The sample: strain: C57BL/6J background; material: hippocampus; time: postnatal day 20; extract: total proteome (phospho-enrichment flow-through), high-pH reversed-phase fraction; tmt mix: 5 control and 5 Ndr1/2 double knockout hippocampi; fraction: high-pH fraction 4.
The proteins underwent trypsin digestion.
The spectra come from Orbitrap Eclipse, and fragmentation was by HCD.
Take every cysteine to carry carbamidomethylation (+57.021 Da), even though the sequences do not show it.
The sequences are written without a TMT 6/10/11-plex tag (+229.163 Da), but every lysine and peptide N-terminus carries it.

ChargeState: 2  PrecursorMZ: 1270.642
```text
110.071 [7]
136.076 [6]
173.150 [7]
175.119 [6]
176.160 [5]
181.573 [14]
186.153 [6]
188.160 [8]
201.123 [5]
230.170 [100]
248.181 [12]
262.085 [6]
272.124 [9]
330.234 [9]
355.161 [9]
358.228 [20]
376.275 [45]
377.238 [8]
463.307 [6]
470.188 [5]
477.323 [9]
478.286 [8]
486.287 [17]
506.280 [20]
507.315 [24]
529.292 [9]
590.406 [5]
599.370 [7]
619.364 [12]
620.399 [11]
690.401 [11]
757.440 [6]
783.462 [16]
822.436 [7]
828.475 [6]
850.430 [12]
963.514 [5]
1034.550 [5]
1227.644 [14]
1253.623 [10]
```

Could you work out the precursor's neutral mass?
2539.269 Da, which is the difference m/z − 1.00728 multiplied by 2.

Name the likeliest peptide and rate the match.
FELACLANLCPETAEESK (almost certain)

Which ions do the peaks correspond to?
[(230.170, "cleaved tag"), (376.275, "y1"), (377.238, "b1"), (463.307, "y2"), (478.286, "a2"), (506.280, "b2"), (619.364, "b3"), (690.401, "b4"), (822.436, "a5"), (850.430, "b5"), (963.514, "b6"), (1034.550, "b7")]

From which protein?
DNA-directed RNA polymerase II subunit RPB4 (Polr2d, Q9D7M8), residues 95 to 112.

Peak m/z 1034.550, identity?
Identity of m/z 1034.550: b7 - the first 7 residues (FELACLA), charge 1+.

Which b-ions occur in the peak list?
b1, b2, b3, b4, b5, b6 and b7.